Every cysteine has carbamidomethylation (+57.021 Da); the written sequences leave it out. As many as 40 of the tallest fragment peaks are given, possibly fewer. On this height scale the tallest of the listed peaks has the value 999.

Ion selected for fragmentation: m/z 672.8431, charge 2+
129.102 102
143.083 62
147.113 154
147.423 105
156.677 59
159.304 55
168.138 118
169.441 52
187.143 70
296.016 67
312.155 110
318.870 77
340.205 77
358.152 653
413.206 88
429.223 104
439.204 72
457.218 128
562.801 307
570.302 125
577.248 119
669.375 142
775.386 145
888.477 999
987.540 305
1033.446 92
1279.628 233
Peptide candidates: {"YGHVLVVDEADK": "99%"}
Formula: C60H93N15O20; Theoretical neutral mass: 1343.6721 Da; Share of listed intensity explained: 73%; Cleavages seen: 7 of 11; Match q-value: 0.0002; Precursor neutral mass: 1343.672 Da; Residues the ladder does not order: Y1-G2, D8-D11
Ion assignments: 888.48 is y8, 358.15 is b3, 562.80 is y10^2+, 987.54 is y9, 147.11 is y1, 775.39 is y7, 669.38 is b6, 457.22 is b4, 570.30 is b5, 577.25 is y5, 429.22 is a4, 129.10 is y1-H2O, 439.20 is b4-H2O

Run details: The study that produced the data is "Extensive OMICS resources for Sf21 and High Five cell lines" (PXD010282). Organisms in this study: Spodoptera frugiperda and Trichoplusia ni. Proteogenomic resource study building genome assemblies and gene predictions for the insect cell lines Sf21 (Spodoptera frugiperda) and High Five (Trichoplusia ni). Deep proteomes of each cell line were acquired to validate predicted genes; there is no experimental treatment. Recorded for this sample: strain: High Five; material: cells; extract: tryptic peptides, high pH reversed-phase prefractionated; method: MaxQuant Andromeda peak list, HCD FTMS. Proteins were cut into peptides with trypsin. Fragments with a clear isotope pattern were recalculated as singly charged ions.